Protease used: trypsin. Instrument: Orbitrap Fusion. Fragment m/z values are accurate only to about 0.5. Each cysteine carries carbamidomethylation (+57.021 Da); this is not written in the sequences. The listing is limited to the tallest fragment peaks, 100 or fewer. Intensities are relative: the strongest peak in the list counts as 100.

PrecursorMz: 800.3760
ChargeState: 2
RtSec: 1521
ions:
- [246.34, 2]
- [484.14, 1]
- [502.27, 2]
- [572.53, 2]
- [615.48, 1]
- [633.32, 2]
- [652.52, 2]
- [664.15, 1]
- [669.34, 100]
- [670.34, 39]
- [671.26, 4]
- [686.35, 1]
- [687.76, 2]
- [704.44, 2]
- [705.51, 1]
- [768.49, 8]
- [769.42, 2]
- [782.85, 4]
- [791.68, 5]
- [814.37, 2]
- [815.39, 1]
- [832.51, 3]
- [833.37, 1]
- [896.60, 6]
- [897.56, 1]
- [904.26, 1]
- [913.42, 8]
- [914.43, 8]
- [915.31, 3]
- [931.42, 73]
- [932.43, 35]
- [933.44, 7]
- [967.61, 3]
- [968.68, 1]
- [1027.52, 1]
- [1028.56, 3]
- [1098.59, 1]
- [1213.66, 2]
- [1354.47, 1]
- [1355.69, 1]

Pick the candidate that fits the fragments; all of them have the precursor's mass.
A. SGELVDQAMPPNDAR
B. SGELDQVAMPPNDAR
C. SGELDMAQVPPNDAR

C, that is, SGELDMAQVPPNDAR. Compare the matched b and y ions: 8 for A, 10 for B and 17 for C.

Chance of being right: 99%
Fragment matches: 669.34 y6, 768.49 y7, 896.60 y8, 967.61 y9, 1213.66 y11, 832.51 b8, 931.42 b9, 1028.56 b10, 913.42 b9-H2O, 791.68 prec-H2O²⁺, 670.34 y6 iso1, 769.42 y7 iso1, 833.37 b8 iso1, 897.56 y8 iso1, 932.43 b9 iso1, 968.68 y9 iso1